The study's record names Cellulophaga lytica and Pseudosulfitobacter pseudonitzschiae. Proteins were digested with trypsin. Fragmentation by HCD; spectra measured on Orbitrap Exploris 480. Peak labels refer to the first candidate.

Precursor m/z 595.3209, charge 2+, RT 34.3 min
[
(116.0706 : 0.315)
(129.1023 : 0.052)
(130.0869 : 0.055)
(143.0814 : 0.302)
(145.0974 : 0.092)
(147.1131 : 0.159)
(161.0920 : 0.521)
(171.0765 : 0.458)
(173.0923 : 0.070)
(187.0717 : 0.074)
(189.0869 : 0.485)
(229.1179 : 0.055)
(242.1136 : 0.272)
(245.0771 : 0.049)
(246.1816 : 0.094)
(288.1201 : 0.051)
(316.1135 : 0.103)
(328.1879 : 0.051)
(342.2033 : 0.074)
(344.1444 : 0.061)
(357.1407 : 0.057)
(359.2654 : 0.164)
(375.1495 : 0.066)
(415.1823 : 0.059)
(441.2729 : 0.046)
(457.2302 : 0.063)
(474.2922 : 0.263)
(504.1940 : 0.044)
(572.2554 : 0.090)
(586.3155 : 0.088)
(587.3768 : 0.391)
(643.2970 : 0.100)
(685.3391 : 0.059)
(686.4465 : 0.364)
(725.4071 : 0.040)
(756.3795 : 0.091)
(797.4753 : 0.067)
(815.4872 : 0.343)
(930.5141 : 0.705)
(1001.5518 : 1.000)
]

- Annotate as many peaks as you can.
  y1-H2O 129.10 | y1-NH3 130.09 | internal TA-CO 145.10 | y1 147.11 | a2 161.09 | b2-H2O 171.08 | internal TA 173.09 | internal AD 187.07 | b2 189.09 | internal EV 229.12 | b3-H2O 242.11 | internal DE 245.08 | y2 246.18 | internal TAD 288.12 | internal ADE 316.11 | internal VLD 328.19 | internal EVL 342.20 | internal DEV 344.14 | b4-H2O 357.14 | y3 359.27 | b4 375.15 | internal ADEV 415.18 | internal VLDL 441.27 | internal DEVL 457.23 | y4 474.29 | b5 504.19 | parent-H2O++ 586.32 | y5 587.38 | y6 686.45 | y7-H2O 797.48 | y7 815.49 | y8 930.51 | y9 1001.55

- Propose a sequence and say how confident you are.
  STADEVLDLVK
P(correct): 0.99

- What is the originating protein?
  L-glutamate gamma-semialdehyde dehydrogenase (Celly_0635, F0RB68, Cellulophaga lytica), residues 338 to 348.

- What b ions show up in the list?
  b2, b4 and b5.

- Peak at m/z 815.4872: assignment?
  Peak m/z 815.4872 -> y7: the last 7 residues (EVLDLVK), charge 1+.